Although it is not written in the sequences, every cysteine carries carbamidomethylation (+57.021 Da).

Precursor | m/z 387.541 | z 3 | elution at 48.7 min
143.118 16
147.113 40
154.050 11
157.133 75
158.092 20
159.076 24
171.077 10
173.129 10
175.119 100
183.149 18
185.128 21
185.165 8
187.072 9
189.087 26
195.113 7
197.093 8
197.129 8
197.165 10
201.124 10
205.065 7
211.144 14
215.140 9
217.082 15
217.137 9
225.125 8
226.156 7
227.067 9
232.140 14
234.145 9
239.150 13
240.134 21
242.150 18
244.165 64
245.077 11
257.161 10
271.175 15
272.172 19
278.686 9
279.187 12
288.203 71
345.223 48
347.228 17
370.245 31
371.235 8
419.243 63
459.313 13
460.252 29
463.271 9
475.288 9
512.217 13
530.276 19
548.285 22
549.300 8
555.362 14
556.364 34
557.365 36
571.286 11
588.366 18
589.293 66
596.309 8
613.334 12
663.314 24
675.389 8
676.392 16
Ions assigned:
y1 175.119
y2 288.203
y3 419.243
b3 370.245
y5 663.314
y4 548.285
b2-NH3 240.134
y1-NH3 158.092
y4-H2O 530.276
y2-NH3 271.175
b2-H2O 239.150
b5 613.334
b2 257.161
b5-NH3 596.309
Possible identities: {"KQLQDEMLR": "99%"}
PTMs: none
Bonds covered: 7 of 8
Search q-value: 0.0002
Neutral mass: 1159.601 Da
Order not fixed by the main ion series: K1-Q2

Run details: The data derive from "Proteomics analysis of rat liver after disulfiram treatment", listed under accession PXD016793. The sample comes from Rattus norvegicus. Sample conditions: strain: Sprague-Dawley; material: liver; treatment: none (standard diet alone); dose: 0 mg/kg body weight; medium: standard diet; time: 12 weeks. Digested with trypsin. Instrument: Q Exactive; fragmentation: HCD.